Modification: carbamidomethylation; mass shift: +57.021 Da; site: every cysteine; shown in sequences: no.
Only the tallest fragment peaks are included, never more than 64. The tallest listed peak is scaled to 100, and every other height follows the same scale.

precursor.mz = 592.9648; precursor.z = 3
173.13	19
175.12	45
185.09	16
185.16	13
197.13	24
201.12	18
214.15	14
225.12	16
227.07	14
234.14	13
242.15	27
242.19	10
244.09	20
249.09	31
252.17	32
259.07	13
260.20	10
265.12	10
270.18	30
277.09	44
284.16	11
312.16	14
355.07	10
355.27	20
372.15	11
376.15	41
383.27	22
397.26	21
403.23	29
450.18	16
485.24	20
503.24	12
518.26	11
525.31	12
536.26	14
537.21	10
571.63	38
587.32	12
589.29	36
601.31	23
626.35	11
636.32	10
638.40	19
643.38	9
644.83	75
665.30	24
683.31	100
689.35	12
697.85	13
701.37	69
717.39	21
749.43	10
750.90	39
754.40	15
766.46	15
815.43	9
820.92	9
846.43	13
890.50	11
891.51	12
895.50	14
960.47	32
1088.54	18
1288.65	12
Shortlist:
* M(+15.99)EVISLQNEKADLDR (prob. 99%)
Mass error: +0.1 ppm
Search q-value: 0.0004
Source protein: DNA repair protein RAD50 (RAD50, Q92878)
Taxon: Homo sapiens
Residues whose order the peaks leave open: L13-D14
Peak identities:
644.83 y11++
701.37 y12++
175.12 y1
277.09 b2
376.15 b3
750.90 y13++
571.63 parent-CH4SO+++
589.29 y5
960.47 y8
249.09 a2
403.23 y3
242.15 internal LQ
601.31 y10++
717.39 y6
244.09 internal NE
485.24 internal LQNE
173.13 internal IS-CO
1088.54 y9
201.12 internal IS
312.16 b3-CH4SO
536.26 y9-NH3++
214.15 internal LQ-CO
259.07 b2-H2O
846.43 y7
689.35 b6
1288.65 y11
518.26 y4
372.15 internal QNE
636.32 y11-NH3++
815.43 y14++

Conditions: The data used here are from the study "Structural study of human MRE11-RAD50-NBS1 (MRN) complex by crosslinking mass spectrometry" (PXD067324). Species of origin: Homo sapiens. Experimental condition: material: purified recombinant MRN complex with ATM and DNA; strain: Expi293F (expression host); treatment: BS3 crosslinking with 80 bp dsDNA, ATP and ATM; extract: in-gel trypsin digest. The peptides come from proteins digested with trypsin. Instrument = Orbitrap Exploris 480. These are deconvoluted peaks, so an ion of higher charge, the precursor included, can appear at its 1+ m/z.